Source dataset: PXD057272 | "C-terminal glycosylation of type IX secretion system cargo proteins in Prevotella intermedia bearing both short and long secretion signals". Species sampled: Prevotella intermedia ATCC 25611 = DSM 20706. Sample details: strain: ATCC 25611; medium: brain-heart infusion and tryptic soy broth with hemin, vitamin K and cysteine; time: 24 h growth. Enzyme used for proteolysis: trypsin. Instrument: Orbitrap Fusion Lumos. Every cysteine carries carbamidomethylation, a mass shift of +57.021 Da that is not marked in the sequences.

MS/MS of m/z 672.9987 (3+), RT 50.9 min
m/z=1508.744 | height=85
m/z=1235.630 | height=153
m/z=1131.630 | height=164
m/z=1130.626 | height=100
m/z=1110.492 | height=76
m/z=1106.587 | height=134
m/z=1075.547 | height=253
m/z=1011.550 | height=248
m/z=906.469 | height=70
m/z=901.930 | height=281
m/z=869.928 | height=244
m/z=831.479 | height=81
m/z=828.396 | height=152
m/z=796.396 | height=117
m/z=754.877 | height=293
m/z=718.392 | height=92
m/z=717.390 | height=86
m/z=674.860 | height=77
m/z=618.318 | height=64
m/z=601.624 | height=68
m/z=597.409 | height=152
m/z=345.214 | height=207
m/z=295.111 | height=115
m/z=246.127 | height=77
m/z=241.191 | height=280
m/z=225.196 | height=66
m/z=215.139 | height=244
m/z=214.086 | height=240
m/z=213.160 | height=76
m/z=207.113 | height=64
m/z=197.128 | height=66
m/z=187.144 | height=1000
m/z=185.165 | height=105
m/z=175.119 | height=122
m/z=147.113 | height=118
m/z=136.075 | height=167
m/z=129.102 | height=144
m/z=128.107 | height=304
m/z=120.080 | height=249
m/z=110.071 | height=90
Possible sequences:
1) TIFM[Oxidation]CIESLFREEPTK (confidence 99%)
Mods: oxidation on M4
Molecular formula: C89H141N21O28S2
Explained intensity: 58%
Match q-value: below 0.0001
Interpreted peaks:
Imm-F 120.080
y(1)-H2O 129.102
y(1) 147.113
a(2) 187.144
b(2)-H2O 197.128
b(2) 215.139
internal-FM[Oxidation] 295.111
y(3) 345.214
y(14)^3 601.624
y(10)^2 618.318
y(11)^2 674.860
y(12)^2 754.877
y(13)-CH4SO^2 796.396
y(13)^2 828.396
y(14)-CH4SO^2 869.928
y(14)^2 901.930
y(7) 906.469
y(9) 1106.587
y(10) 1235.630
y(12) 1508.744